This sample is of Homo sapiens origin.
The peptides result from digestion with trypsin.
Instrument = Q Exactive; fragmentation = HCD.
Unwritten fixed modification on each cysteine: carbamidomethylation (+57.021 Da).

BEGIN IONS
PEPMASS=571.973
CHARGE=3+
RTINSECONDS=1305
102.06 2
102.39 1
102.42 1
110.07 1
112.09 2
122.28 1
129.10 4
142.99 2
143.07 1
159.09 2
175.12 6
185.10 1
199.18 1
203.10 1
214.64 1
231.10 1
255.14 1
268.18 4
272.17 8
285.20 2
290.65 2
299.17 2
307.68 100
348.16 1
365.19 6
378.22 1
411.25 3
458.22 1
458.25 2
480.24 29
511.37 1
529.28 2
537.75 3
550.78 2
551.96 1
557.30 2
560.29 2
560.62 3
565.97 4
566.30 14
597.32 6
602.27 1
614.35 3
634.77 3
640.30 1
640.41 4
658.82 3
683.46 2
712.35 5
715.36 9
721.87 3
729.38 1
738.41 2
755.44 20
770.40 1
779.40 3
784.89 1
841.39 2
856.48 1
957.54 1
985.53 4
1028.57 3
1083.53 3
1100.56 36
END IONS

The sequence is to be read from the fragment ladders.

The 3+ precursor at m/z 571.973 corresponds to a neutral mass of 1712.897 Da.

Beginning at water plus a proton (19.018), read the y ions from the C-terminus:
y1 175.12: +156.10 = R
y2 272.17: +97.05 = P
y4 614.35: +342.18 = a gap consistent with R + W
y5 729.38: +115.03 = D
Step from the last y ion to MH+: 984.52 = an unresolved gap

From the N-terminus, the b series, with one proton (1.007) as its origin:
b2 285.20: +284.19 = a gap consistent with K + R
b4 511.37: +226.17 = a gap consistent with L/I + L/I
b5 640.41: +129.04 = E
b6 755.44: +115.03 = D
b7 856.48: +101.04 = T
b8 985.53: +129.05 = E
b9 1100.56: +115.03 = D

Putting the steps together: [gap 284.19][gap 226.17]EDTED[gap 342.18]PR. This is not a full sequence.

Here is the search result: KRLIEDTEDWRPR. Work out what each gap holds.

- KR: calculated 284.196, observed 284.19
- LI: calculated 226.168, observed 226.17
- WR: calculated 342.180, observed 342.18
Calculated mass 1712.896 Da; observed 1712.897 Da.

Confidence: 0.99
Identified fragments:
102.06: E immonium
112.09: R-NH3 immonium
159.09: W immonium
175.12: y1
203.10: int TE-CO
214.64: y3 2+
231.10: int TE
255.14: y2-NH3
268.18: b2-NH3
272.17: y2
285.20: b2
299.17: y4-NH3 2+
307.68: y4 2+
365.19: y5 2+
378.22: b6 2+
411.25: y3-NH3
480.24: y7 2+
511.37: b4
529.28: y12 3+
537.75: y8 2+
550.78: b9 2+
565.97: p-H2O 3+
566.30: p-NH3 3+
597.32: y4-NH3
602.27: y9 2+
614.35: y4
640.41: b5
658.82: y10 2+
712.35: y5-NH3
715.36: y11 2+
721.87: b11 2+
729.38: y5
738.41: b6-NH3
755.44: b6
770.40: b12 2+
784.89: y12-NH3 2+
841.39: y6-NH3
856.48: b7
957.54: a8
985.53: b8
1083.53: b9-NH3
1100.56: b9